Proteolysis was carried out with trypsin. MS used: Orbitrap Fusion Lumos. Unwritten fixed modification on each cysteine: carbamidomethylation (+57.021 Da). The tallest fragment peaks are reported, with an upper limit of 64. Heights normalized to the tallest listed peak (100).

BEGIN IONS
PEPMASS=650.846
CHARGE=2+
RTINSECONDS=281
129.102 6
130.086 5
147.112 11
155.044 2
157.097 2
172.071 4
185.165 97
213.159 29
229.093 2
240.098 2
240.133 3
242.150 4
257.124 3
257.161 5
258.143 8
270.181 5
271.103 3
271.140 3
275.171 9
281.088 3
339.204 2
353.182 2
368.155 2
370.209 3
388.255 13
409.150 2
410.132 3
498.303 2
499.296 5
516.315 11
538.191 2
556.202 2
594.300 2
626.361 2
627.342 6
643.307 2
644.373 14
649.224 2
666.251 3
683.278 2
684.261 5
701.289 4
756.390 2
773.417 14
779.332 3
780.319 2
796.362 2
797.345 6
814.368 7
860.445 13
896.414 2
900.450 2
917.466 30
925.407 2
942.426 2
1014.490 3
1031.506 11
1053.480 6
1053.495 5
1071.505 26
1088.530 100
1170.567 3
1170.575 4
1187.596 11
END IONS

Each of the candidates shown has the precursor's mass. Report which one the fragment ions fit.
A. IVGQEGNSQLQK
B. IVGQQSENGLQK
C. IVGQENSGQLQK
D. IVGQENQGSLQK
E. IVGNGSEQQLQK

E

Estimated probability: 0.99
Fragment annotation: 147.112 y1, 275.171 y2, 388.255 y3, 516.315 y4, 644.373 y5, 773.417 y6, 860.445 y7, 917.466 y8, 1031.506 y9, 1088.530 y10, 1187.596 y11, 594.300 y11++, 213.159 b2, 270.181 b3, 129.102 y1-H2O, 130.086 y1-NH3, 257.161 y2-H2O, 258.143 y2-NH3, 498.303 y4-H2O, 627.342 y5-NH3, 756.390 y6-NH3, 900.450 y8-NH3, 1014.490 y9-NH3, 1071.505 y10-NH3, 1170.575 y11-NH3, 896.414 b9-NH3, 185.165 a2, 157.097 internal VG, 172.071 internal GN, 229.093 internal GNG, 242.150 internal QL, 257.124 internal QQ, 271.140 internal VGN, 370.209 internal QQL